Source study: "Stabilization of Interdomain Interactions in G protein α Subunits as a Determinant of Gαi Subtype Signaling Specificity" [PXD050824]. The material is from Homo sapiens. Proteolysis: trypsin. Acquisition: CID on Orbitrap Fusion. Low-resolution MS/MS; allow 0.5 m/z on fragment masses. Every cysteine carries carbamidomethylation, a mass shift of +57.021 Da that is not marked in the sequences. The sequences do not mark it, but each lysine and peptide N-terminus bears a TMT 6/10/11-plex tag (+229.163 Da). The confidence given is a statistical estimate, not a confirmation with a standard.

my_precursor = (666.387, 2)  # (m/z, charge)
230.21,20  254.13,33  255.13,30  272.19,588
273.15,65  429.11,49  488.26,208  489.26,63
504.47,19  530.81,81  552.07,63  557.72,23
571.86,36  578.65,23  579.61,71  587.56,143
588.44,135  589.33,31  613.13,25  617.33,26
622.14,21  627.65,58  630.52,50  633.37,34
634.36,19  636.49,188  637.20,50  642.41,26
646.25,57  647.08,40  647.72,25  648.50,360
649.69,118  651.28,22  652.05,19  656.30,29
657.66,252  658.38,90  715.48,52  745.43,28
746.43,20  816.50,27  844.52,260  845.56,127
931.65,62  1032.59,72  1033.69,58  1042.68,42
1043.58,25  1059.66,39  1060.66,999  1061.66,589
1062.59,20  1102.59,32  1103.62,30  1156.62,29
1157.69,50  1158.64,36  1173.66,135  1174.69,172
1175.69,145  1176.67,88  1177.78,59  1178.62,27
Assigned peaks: y(2) = 272.19, y(4) = 488.26, y(5) = 617.33, y(6) = 745.43, b(1) = 587.56, b(2) = 715.48, b(3) = 844.52, b(4) = 931.65, b(5) = 1060.66, b(5)^2+ = 530.81, b(6) = 1157.69, y(2)-18 = 254.13, b(5)-18 = 1042.68, a(3) = 816.50, precursor-18^2+ = 657.66, y(4) M+1 = 489.26, b(3) M+1 = 845.56, b(5) M+1 = 1061.66, b(6) M+1 = 1158.64
Peptide call: KQESEPR
Confidence: almost certain
PTMs: only the fixed ones
Monoisotopic mass: 1330.7611 Da
Intensity explained: 57%
Bond coverage: 6 of 6
Protein: Etoposide-induced protein 2.4 homolog (EI24, O14681)
Location: 60-66
Neutral mass: 1330.759 Da